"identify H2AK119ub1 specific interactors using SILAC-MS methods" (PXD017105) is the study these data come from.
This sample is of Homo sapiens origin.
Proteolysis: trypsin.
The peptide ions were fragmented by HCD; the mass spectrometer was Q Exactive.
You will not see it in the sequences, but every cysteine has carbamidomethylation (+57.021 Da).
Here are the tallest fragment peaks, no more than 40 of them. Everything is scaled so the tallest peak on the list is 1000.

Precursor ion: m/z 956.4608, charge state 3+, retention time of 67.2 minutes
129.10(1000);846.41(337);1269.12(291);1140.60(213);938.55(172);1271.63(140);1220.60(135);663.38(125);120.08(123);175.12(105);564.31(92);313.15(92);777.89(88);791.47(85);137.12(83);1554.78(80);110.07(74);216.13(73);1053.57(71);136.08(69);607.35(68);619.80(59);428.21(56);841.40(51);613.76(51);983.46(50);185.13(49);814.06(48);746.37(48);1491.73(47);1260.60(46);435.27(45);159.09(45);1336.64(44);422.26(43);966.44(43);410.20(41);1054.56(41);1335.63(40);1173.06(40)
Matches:
- DSKPPGNLKECSPWMSDFKVEFLR | 0.90
Modifications: only the fixed ones
Explained intensity: 53%
Backbone bonds with an ion: 11 of 23
From protein: DNA-dependent protein kinase catalytic subunit (PRKDC, P78527)
Residues: 3673-3696
Taxon: Homo sapiens
Neutral mass: 2866.361 Da
Stretches of unproven order: D1-K3, P5-S12, P13-W14, D17-F18, F22-L23
Peaks accounted for:
- 175.12: y1 +R
- 435.27: y3 +FL
- 564.31: y4 +E
- 663.38: y5 +V
- 791.47: y6 +K
- 1053.57: y8 +DF
- 1140.60: y9 +S
- 1271.63: y10 +M
- 1554.78: y12 +PW
- 777.89: y12^2
- 1220.60: y20^2
- 1269.12: y21^2 +P
- 846.41: y21^3
- 428.21: b4
- 1260.60: y21-NH3^2
- 313.15: b3-H2O
- 410.20: b4-H2O
- 216.13: internal-SK
- 607.35: internal-PPGNLK
- 120.08: imm(F)
- 159.09: imm(W)